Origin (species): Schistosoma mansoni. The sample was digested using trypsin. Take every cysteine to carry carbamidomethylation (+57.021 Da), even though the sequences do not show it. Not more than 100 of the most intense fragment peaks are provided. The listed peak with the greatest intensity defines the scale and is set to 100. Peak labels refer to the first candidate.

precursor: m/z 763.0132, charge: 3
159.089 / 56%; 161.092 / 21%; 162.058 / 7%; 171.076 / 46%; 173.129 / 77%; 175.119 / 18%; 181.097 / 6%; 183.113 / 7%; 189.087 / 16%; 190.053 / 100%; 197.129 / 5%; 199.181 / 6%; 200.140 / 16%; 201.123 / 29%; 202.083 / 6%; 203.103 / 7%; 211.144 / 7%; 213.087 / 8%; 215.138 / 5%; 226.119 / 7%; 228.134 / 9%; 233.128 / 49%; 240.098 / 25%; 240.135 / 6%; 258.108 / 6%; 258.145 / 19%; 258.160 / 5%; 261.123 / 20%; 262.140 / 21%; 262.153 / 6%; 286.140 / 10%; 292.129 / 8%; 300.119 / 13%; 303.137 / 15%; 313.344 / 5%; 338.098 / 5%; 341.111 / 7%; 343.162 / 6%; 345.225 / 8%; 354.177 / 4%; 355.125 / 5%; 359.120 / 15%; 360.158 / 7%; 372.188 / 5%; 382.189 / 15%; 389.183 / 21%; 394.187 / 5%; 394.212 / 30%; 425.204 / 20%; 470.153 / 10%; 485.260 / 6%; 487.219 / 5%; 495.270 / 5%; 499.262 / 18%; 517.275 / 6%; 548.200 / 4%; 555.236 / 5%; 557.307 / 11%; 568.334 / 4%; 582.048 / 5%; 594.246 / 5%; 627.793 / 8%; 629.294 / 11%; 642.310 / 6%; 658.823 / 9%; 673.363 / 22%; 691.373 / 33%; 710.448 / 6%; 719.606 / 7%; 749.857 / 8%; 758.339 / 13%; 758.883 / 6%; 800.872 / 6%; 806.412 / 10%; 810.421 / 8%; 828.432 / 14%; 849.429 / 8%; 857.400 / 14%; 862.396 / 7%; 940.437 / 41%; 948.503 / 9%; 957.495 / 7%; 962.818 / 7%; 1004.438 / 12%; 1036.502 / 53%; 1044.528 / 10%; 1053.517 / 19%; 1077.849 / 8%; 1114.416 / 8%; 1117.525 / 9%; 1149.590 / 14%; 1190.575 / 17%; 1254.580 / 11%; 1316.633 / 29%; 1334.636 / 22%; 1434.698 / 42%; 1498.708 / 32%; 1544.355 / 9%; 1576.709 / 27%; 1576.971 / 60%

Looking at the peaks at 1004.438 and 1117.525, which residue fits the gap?
The distance between the peaks is 113.087, which fits the residue mass of leucine or isoleucine (L/I), 113.084.

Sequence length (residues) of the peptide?
Peptide length = 19 residues.

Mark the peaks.
- y2, 262.14
- y3, 425.20
- y5, 629.29
- y6, 758.34
- y7, 857.40
- y8, 1004.44
- y9, 1117.53
- y10, 1254.58
- y10(2+), 627.79
- y12, 1498.71
- y12(2+), 749.86
- b2, 189.09
- b11(2+), 642.31
- y8-CH4SO, 940.44
- b2-H2O, 171.08
- b3-H2O, 300.12
- a2, 161.09

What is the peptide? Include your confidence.
#1 STEQDDIPFHLM(+15.99)VEGFYDK (confident)

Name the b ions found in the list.
b2 and b11.